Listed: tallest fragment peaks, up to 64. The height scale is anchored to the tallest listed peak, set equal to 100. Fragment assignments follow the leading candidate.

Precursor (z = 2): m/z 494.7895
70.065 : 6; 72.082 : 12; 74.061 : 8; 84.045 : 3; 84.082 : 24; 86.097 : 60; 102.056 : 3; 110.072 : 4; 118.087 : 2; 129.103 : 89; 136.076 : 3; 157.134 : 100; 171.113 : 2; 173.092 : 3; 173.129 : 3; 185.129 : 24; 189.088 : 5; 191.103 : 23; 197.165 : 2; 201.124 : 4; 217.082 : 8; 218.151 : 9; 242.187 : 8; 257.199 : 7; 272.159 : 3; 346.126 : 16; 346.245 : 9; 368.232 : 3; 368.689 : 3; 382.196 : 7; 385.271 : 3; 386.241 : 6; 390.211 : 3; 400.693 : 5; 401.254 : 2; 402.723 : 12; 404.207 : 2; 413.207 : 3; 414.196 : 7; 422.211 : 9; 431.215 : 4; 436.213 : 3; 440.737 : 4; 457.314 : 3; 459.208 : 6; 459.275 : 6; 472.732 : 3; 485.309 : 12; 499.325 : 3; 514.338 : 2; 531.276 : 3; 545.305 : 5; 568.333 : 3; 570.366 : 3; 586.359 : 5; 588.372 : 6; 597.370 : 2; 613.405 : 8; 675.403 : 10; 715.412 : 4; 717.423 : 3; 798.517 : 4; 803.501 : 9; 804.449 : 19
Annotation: {"218.151": "y2", "346.245": "y3", "588.372": "y5", "717.423": "y6", "804.449": "y7", "402.723": "y7 2+", "459.275": "y8 2+", "185.129": "b2", "272.159": "b3", "201.124": "y2-NH3", "570.366": "y5-H2O", "157.134": "a2", "189.088": "SE-CO internal", "217.082": "SE internal", "242.187": "IK internal", "257.199": "KK internal", "346.126": "SEE internal", "459.208": "LSEE internal", "499.325": "EIKK internal", "84.045": "imm(E-H2O)", "84.082": "imm(K-NH3)", "86.097": "imm(L/I)", "102.056": "imm(E)"}
Best candidate: ALSEEIKKA (confidence 0.99)
Monoisotopic mass: 987.5601 Da
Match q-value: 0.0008
From protein: Guanylate kinase (GUK1, Q16774)
Species: Homo sapiens
Precursor neutral mass: 987.564 Da

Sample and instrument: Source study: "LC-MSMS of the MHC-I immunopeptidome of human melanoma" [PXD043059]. Sample origin: Homo sapiens. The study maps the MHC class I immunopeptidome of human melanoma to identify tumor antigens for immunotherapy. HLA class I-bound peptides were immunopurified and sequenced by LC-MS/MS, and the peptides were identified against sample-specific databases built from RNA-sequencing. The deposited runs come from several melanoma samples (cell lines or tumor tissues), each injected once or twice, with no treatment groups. The sample: extract: MHC class I immunoprecipitated peptides. These are peptides measured without any protease digest. Which instrument? orbitrap.